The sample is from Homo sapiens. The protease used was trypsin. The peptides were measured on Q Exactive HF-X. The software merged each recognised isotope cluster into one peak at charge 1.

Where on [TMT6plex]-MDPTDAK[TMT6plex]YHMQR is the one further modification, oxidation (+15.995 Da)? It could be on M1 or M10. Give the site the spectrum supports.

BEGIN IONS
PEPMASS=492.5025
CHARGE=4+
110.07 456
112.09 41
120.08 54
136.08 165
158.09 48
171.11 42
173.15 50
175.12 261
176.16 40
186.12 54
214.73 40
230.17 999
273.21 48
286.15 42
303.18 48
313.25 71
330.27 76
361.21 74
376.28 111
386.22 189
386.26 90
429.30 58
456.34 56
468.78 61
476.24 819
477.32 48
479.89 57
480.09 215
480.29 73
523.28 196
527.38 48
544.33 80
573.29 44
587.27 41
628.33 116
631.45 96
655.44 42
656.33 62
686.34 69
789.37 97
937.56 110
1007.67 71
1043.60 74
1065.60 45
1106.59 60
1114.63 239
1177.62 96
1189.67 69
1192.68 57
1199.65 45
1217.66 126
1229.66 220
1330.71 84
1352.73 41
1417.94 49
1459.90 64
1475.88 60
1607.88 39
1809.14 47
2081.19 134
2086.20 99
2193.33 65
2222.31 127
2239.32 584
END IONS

The modified site is M10, giving [TMT6plex]-MDPTDAK[TMT6plex]YHM[Oxidation]QR. Localization to M10 is in line with b2 at 476.24, b5 at 789.37 and b7 at 1217.66; localization to M1 is not.

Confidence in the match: near certain
Peak labels: 230.17 [intact tag], 476.24 [b2], 110.07 [imm(H)], 175.12 [y1], 1114.63 [y7-CH4SO], 1229.66 [y8-CH4SO], 523.28 [y4-CH4SO], 386.22 [y3-CH4SO], 136.08 [imm(Y)], 1217.66 [b7], 789.37 [b5], 1330.71 [y9-CH4SO], 544.33 [internal DAK[TMT6plex]], 361.21 [b1], 1043.60 [y6-CH4SO], 1189.67 [a7], 686.34 [y5-CH4SO], 656.33 [b4-H2O], 158.09 [y1-NH3], 303.18 [y2], 1199.65 [b7-H2O], 573.29 [b3], 286.15 [y2-NH3], 112.09 [imm(R-NH3)], 587.27 [y4]